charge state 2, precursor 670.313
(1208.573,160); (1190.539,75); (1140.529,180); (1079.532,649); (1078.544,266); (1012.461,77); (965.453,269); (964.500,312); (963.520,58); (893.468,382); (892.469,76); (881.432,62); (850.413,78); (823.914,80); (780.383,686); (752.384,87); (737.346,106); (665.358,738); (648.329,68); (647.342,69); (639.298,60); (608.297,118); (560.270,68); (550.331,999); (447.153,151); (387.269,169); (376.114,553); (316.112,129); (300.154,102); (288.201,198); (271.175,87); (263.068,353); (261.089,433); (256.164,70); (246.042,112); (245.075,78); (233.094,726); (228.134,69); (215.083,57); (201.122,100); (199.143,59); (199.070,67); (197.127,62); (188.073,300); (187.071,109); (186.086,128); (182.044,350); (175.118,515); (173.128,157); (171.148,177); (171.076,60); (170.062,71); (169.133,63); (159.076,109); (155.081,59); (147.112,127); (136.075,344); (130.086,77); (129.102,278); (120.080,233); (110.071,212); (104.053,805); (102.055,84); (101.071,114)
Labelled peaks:
y1 +R	175.12
y2 +I	288.20
y3 +V	387.27
y4 +Y	550.33
y5 +N(deam)	665.36
y6 +D	780.38
y7 +L	893.47
y8 +A	964.50
y9 +D	1079.53
y10 +E	1208.57
b2 +ME	261.09
b3 +D	376.11
b4 +A	447.15
y2-NH3	271.18
y5-NH3	648.33
a2	233.09
internal DA-CO	159.08
internal DA	187.07
internal ED	245.08
internal DAL	300.15
internal EDA	316.11
imm. E	102.06
imm. M	104.05
imm. Y	136.08
Candidate: MEDALDN(deam)YVIR, secure
Modified residues: deamidation on N7
Calculated monoisotopic mass: 1338.6126 Da
Share of listed intensity explained: 63%
Cleavages seen: 10 of 10
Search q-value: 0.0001
Source protein: Propionyl-CoA carboxylase alpha chain, mitochondrial (Pcca, Q91ZA3)
Protein positions: 462-472
Taxon: Mus musculus

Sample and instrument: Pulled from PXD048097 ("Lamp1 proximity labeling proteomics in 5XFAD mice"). Sample organism: Mus musculus. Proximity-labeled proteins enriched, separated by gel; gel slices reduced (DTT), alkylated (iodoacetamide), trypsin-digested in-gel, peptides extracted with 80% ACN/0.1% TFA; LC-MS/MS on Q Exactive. Recorded for this sample: treatment: proximity labeling with Lamp1 bait. The protein sample was treated with trypsin for digestion. The fragmentation method was HCD, and the measurements were made on Q Exactive.